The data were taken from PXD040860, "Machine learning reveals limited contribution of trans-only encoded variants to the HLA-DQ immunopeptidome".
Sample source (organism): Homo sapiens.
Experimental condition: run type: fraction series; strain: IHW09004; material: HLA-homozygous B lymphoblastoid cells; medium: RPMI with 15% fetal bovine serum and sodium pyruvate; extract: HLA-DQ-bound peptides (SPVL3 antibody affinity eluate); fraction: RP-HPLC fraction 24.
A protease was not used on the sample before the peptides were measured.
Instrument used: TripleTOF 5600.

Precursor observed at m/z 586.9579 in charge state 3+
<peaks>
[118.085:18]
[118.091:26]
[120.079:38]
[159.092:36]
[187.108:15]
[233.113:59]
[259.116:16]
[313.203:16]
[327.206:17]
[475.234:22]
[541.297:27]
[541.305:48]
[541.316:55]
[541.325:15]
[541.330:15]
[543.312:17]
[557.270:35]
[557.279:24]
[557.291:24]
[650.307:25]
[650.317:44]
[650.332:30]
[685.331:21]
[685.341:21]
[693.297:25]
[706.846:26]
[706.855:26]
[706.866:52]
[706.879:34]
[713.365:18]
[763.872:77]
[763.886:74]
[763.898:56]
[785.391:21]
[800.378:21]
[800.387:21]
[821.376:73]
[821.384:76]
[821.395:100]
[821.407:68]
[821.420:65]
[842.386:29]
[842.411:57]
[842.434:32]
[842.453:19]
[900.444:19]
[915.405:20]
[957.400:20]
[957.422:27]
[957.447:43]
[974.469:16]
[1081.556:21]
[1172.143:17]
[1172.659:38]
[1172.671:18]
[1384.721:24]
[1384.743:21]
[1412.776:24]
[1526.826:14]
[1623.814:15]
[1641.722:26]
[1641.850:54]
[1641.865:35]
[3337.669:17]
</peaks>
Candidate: GLRVDWDDRWINDV (prob. 0.99)
Mods: none; Intensity explained: 30%; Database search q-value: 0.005; Precursor neutral mass: 1757.852 Da
Peak identities:
b13^2+	821.395
b12^2+	763.872
y2	233.113
b7	842.411
b5	541.305
b10^2+	650.317
b8	957.447
imm W	159.092
b11^2+	706.855
b13	1641.722
b9^2+	557.279
y6-NH3	785.391
y7-NH3	900.444
y1	118.085
b3	327.206
b13-H2O	1623.814